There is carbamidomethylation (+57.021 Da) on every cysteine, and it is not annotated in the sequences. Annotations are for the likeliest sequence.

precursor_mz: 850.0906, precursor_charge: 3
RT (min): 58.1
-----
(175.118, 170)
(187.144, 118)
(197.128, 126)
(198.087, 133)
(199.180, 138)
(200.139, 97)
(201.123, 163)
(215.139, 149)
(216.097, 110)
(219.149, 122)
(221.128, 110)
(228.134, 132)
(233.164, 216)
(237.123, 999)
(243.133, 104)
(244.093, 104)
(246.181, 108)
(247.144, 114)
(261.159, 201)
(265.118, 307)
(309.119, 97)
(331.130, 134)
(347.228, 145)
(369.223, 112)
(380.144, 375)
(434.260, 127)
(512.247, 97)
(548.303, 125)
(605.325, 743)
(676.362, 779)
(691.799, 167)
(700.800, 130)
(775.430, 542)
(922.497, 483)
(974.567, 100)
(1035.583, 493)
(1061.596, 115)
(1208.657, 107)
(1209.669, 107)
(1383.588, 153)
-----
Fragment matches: internal TI-CO at 187.144; internal TI-H2O at 197.128; internal NT-H2O at 198.087; internal TV at 201.123; internal TI at 215.139; internal NT at 216.097; internal FV-CO at 219.149; internal VAG at 228.134; internal LF-CO at 233.164; a2 at 237.123; internal IE at 243.133; internal EN at 244.093; y2 at 246.181; internal FV at 247.144; internal LF at 261.159; b2 at 265.118; y3 at 347.228; b3 at 380.144; y4 at 434.260; y5 at 548.303; y6 at 605.325; y7 at 676.362; y8 at 775.430; y9 at 922.497; y10 at 1035.583
Likeliest peptide: TYDFSNNTIENTILFVAGNSTVK, 0.99
PTMs: none | Chemical formula: C113H174N28O39 | Calculated mass: 2547.2493 Da | Backbone bonds with an ion: 11 of 22 | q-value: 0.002 | Neutral mass: 2547.250 Da

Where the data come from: Proteolysis was carried out with trypsin. Peptides were fragmented with HCD and the spectra were recorded on Q Exactive.